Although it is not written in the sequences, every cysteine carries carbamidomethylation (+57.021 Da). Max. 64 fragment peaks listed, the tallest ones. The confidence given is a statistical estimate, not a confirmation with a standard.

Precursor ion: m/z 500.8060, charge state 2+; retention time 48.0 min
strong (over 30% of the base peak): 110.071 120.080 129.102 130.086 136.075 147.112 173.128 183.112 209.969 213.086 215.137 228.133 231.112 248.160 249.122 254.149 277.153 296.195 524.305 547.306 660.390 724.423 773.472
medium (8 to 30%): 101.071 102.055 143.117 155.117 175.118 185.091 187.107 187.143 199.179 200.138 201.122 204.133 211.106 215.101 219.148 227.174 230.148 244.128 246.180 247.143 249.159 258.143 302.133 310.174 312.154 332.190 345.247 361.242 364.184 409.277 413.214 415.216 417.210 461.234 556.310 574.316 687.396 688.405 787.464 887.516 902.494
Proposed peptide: LNIISDVVK
P(correct): 0.99
Modifications: none | Formula: C45H81N11O14 | Calculated monoisotopic mass: 999.5964 Da | Precursor mass error: +1.0 ppm | Cleavages seen: 7 of 8 | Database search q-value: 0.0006 | Protein: Geranylgeranyl pyrophosphate synthase-like (LOC116295355, A0A6P8HUC6) | Protein positions: 43-51
Peak identities: y1-H2O = 129.102 | y1-NH3 = 130.086 | y1 = 147.112 | a2 = 200.138 | b2-NH3 = 211.106 | b2 = 228.133 | y2 = 246.180 | int SDV = 302.133 | y3 = 345.247 | int ISDV = 415.216 | b5-NH3 = 524.305 | y5 = 547.306 | y6 = 660.390 | y7 = 773.472 | y8 = 887.516

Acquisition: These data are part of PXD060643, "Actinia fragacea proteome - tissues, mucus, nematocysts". Species sampled: Actinia fragacea. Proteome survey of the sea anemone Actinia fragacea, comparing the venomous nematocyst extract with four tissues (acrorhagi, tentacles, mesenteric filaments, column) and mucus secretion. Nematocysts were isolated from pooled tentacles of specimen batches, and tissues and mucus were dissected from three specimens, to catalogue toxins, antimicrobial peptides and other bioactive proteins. Sample conditions: extract: SDT buffer protein extract, trypsin digest. Cleavage enzyme: trypsin. The mass spectrometer used for acquisition was Q Exactive HF.